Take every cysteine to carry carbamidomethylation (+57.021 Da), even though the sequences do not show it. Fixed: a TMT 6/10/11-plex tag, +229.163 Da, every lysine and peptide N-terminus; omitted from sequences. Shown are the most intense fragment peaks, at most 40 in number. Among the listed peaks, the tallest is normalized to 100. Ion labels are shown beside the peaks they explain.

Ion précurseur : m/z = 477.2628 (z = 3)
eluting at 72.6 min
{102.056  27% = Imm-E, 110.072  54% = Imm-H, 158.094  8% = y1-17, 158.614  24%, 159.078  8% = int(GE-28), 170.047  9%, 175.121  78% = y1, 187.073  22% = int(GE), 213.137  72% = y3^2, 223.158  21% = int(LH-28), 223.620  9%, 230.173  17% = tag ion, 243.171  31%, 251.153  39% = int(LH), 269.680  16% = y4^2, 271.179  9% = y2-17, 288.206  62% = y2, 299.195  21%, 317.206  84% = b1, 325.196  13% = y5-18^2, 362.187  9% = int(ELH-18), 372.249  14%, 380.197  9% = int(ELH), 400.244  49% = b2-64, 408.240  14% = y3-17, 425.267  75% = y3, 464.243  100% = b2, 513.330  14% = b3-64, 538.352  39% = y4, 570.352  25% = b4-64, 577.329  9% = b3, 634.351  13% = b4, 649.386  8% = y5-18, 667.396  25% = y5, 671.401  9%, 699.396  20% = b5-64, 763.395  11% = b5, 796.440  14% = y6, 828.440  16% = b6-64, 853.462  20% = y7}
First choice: SM[Oxidation]LGEELHLR (very high, 99%)
Chemical formula: C58[13C]4H105N16[15N]O19S
Monoisotopic mass: 1428.7598 Da
Share of listed intensity explained: 89%
Bonds covered: 9 of 9
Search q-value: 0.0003
Source protein: 4Fe-4S ferredoxin-type domain-containing protein (Dhaf_2910, B8FYL0)
Position in protein: 110-119
Species: Desulfitobacterium hafniense
Observed mass: 1428.767 Da
Residues the ladder does not order: none

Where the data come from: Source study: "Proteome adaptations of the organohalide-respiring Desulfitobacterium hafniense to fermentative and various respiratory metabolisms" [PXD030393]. The sample analysed here came from Desulfitobacterium hafniense DCB-2. Conditions of this sample: strain: DCB-2; material: cells; extract: OFF-Gel peptide fraction; fraction: 05. The proteins underwent trypsin digestion. Instrument: Orbitrap Fusion Lumos; fragmentation: HCD.